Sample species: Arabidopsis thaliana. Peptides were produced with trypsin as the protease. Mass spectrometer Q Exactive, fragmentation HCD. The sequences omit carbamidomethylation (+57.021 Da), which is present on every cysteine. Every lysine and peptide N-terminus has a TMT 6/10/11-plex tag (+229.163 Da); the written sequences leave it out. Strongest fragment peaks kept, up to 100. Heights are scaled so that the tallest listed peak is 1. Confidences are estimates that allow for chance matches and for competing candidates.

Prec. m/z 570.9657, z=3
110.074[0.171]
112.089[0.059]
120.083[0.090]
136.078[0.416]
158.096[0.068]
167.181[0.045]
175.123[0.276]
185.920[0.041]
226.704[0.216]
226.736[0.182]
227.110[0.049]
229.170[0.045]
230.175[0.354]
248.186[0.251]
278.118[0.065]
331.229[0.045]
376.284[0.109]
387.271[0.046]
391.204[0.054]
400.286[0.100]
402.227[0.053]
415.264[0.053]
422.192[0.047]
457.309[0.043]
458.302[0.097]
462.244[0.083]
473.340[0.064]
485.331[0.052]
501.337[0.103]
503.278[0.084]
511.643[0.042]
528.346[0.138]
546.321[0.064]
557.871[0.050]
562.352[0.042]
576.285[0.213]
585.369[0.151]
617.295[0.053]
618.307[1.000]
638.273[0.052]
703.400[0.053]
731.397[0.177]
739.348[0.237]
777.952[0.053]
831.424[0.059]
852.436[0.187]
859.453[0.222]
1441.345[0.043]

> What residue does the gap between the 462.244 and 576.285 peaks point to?
Observed 114.041, residue mass 114.043, matched to asparagine (N).

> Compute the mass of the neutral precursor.
The calculation (m/z − 1.00728) × 3 returns 1709.875 Da.

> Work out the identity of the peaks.
ion	m/z
R-NH3 immonium	112.089
Y immonium	136.078
y1-NH3	158.096
y1	175.123
cleaved tag	230.175
int(YN)	278.118
y3	391.204
b2	402.227
y4	462.244
b3	503.278
y5	576.285
b4	618.307
a5	703.400
b5	731.397
y6	739.348
y7	852.436
b6	859.453

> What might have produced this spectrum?
GDTDLQLYNASER (confidence 0.99)

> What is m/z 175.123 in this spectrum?
Peak m/z 175.123 -> y1: the last residue (R), charge 1+.

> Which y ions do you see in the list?
y1, y3, y4, y5, y6 and y7.

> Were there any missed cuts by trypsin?
Count: 0.